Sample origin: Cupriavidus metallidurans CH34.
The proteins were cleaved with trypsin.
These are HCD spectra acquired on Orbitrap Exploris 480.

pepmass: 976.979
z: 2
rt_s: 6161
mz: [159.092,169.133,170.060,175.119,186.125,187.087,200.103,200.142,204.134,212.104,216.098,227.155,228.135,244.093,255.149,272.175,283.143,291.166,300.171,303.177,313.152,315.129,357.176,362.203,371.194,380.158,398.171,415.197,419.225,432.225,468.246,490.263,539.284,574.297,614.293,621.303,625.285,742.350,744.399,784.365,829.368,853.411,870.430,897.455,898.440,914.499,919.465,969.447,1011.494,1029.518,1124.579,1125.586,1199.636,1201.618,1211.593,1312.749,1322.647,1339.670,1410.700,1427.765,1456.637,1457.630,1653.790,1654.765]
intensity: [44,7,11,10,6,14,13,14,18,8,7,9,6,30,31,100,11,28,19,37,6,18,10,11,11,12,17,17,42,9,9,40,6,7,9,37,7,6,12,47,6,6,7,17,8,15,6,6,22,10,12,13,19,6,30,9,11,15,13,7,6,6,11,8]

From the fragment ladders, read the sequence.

With m/z 976.979 and charge 2+, the precursor has a neutral mass of 1951.943 Da.

y series, C-terminal end first, starting from the mass of water plus a proton (19.018):
y2 204.134: +185.116 = a gap (could be G + K, in either order)
y3 291.166: +87.032 = S
y4 362.203: +71.037 = A
y5 419.225: +57.022 = G
y6 490.263: +71.038 = A
y7 621.303: +131.040 = M
y8 784.365: +163.062 = Y
y9 897.455: +113.090 = L/I
y10 1011.494: +114.039 = N
y11 1124.579: +113.085 = L/I
y13 1339.670: +215.091 = a gap (could be N + T, or Q + S, in either order)
y14 1410.700: +71.030 = A
y16 1653.790: +243.090 = a gap (could be D + Q, or E + N, or G + W, in either order)
Between the last y ion and the whole peptide (MH+): 299.16 = a gap (could be L/I + W, in either order)

b series (read from the N-terminus; start 1.007, a proton):
b2 300.171: +299.164 = a gap (could be L/I + W, in either order)
b3 415.197: +115.026 = D
b5 614.293: +199.096 = a gap (could be A + Q, in either order)
b6 742.350: +128.057 = Q

The complement of y 1410.700 lies 128.06 from b 415.197: Q
The complement of y 1124.579 lies 87.03 from b 742.350: S

Together the steps give [299.164 Da]DQAQSLNLYMAGAS[185.116 Da], with each open stretch written as its mass. Leu and Ile weigh the same, so both are written L.

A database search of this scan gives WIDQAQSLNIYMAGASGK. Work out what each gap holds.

The gap of 299.164 is WI, calculated 299.163.
The gap of 185.116 is GK, calculated 185.116.
Its calculated mass is 1951.946 Da, and the precursor gives 1951.943.

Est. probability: 99%
Fragment matches:
* 272.175 = a2
* 784.365 = y8
* 159.092 = Imm-W
* 419.225 = y5
* 490.263 = y6
* 621.303 = y7
* 244.093 = internal DQ
* 291.166 = y3
* 1011.494 = y10
* 300.171 = b2
* 204.134 = y2
* 315.129 = internal DQA
* 415.197 = b3
* 897.455 = y9
* 1339.670 = y13
* 200.103 = internal QA
* 1410.700 = y14
* 1125.586 = y11 isotope
* 1124.579 = y11
* 1653.790 = y16
* 362.203 = y4
* 1322.647 = y13-17
* 357.176 = internal IDQ
* 614.293 = b5
* 216.098 = internal QS
* 742.350 = b6
* 186.125 = y2-18
* 228.135 = internal LN
Looks chimeric with: VPNTDNLGLDAVGLGVDQR, charge 2, m/z 977.01; its peaks: y1 175.119, y2 303.177, y5 574.297, y7 744.399, y9 914.499, y12 1199.636